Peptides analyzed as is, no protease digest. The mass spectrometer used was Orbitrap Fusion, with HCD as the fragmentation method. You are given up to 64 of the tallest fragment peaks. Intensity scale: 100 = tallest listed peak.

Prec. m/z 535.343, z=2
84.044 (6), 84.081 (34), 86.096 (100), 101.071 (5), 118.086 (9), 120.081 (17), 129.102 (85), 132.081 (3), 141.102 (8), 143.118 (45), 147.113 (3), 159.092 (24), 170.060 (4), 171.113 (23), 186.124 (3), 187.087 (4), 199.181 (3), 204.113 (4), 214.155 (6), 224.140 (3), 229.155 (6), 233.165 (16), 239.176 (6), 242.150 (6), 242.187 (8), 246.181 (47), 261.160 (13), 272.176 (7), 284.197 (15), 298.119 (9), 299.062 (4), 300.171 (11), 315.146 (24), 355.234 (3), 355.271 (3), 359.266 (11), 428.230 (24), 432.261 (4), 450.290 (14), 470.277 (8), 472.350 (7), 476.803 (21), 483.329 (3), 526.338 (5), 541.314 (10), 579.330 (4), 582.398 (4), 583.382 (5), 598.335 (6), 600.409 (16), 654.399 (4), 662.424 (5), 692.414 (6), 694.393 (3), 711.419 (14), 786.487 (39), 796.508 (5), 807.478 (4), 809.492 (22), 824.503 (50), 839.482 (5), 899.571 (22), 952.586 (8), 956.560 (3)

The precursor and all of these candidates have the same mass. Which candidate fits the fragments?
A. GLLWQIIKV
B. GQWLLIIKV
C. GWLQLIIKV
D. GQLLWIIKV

GLLWQIIKV, option A. Matched b and y fragment ions: 15 for A, 9 for B, 9 for C and 9 for D.

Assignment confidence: 99%
Peaks accounted for:
immonium Q-NH3: 84.04
immonium K-NH3: 84.08
immonium L/I: 86.10
immonium Q: 101.07
y_1: 118.09
a_2: 143.12
immonium W: 159.09
b_2: 171.11
internal QI-CO: 214.16
y_2-NH3: 229.16
internal QI: 242.15
internal IK: 242.19
y_2: 246.18
internal LW-CO: 272.18
b_3: 284.20
internal LW: 300.17
internal WQ: 315.15
internal QII: 355.23
internal IIK: 355.27
y_3: 359.27
internal LWQ: 428.23
y_7++: 450.29
b_4: 470.28
y_4: 472.35
b_8++: 476.80
internal QIIK: 483.33
precursor-H2O++: 526.34
internal LLWQ: 541.31
y_5-NH3: 583.38
b_5: 598.34
y_5: 600.41
b_6-NH3: 694.39
b_6: 711.42
y_6: 786.49
a_7: 796.51
b_7-NH3: 807.48
b_7: 824.50
y_7: 899.57